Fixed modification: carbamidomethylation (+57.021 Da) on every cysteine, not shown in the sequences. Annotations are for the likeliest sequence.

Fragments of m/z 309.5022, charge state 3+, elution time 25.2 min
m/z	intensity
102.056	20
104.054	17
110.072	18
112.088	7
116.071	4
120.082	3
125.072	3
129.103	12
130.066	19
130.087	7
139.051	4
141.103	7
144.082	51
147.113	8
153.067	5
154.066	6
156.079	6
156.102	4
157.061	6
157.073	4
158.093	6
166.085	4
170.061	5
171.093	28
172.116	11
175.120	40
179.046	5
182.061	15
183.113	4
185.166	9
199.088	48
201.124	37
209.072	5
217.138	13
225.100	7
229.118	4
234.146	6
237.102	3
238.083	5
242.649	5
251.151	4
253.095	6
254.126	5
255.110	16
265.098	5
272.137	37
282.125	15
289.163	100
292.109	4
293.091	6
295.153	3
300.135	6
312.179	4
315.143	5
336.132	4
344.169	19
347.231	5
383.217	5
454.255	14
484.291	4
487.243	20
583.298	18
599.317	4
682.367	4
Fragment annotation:
ion	m/z
y1 +R	175.120
y2 +H	312.179
y3 +A	383.217
y4 +A	454.255
y5 +E	583.298
y6 +V	682.367
y1-NH3	158.093
y2-NH3	295.153
a2	217.138
immonium E	102.056
immonium M	104.054
immonium H	110.072
immonium R-NH3	112.088
What it could be:
* MIVEAAHR [99%]
Modifications: none | Calculated monoisotopic mass: 925.4804 Da | Mass error: +4.7 ppm | Explained intensity: 21% | Bonds covered: 6 of 7 | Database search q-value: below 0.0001 | From protein: Phosphoribosylaminoimidazole carboxylase (ADE2, Q92210) | Species: Candida albicans | Observed mass: 925.485 Da

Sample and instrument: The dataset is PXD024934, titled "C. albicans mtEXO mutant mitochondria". The sample derives from Candida albicans. The sample: material: isolated mitochondria; extract: FASP trypsin digest. Enzyme used for proteolysis: trypsin. For these measurements the instrument was LTQ Orbitrap Elite and fragmentation was done by HCD.